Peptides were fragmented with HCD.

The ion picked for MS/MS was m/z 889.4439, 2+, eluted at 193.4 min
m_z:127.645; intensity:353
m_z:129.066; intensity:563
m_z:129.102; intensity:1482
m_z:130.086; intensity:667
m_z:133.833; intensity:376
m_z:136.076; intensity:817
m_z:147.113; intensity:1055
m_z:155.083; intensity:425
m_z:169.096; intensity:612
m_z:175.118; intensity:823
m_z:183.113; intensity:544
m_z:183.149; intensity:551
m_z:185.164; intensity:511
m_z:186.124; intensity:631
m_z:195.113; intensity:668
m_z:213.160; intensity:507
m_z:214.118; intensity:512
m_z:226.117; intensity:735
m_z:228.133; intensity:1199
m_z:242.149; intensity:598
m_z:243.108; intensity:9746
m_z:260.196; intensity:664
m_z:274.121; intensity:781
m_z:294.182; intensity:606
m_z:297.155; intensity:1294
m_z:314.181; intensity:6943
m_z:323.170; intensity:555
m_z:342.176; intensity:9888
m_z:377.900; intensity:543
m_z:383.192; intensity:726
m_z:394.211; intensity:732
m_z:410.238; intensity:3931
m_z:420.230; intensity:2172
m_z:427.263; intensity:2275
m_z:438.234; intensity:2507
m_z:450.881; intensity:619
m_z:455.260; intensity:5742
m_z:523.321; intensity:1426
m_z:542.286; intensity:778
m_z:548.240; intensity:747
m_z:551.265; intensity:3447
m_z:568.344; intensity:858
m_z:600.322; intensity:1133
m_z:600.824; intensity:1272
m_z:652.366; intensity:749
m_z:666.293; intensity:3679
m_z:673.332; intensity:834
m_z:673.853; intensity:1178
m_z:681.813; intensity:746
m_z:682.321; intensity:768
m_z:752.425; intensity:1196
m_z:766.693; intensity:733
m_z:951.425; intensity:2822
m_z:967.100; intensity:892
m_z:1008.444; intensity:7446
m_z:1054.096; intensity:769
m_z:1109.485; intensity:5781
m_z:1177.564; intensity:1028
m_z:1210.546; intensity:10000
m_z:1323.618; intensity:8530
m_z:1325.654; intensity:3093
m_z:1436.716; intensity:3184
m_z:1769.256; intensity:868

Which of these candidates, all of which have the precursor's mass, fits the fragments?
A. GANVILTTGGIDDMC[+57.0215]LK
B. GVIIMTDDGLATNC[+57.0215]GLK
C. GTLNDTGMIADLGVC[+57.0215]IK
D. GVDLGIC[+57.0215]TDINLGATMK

Candidate A. Matches among the b and y ions: 16 for A, 2 for B, 4 for C and 1 for D.

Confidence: 0.99
Assignments: 1210.546 (y11) | 342.176 (b4) | 243.108 (b3) | 1323.618 (y12) | 1008.444 (y9) | 314.181 (a4) | 1109.485 (y10) | 455.260 (b5) | 666.293 (y5) | 551.265 (y4) | 1436.716 (y13) | 951.425 (y8) | 438.234 (b5-NH3) | 427.263 (a5) | 420.230 (y3) | 129.102 (y1-H2O) | 228.133 (internal-GGI) | 752.425 (b8-H2O) | 147.113 (y1) | 568.344 (b6) | 274.121 (internal-C[+57.0215]L) | 652.366 (b7-NH3) | 130.086 (y1-NH3) | 260.196 (y2) | 186.124 (internal-NV-CO) | 129.066 (b2) | 214.118 (internal-NV) | 185.164 (internal-VI-CO) | 213.160 (internal-VI)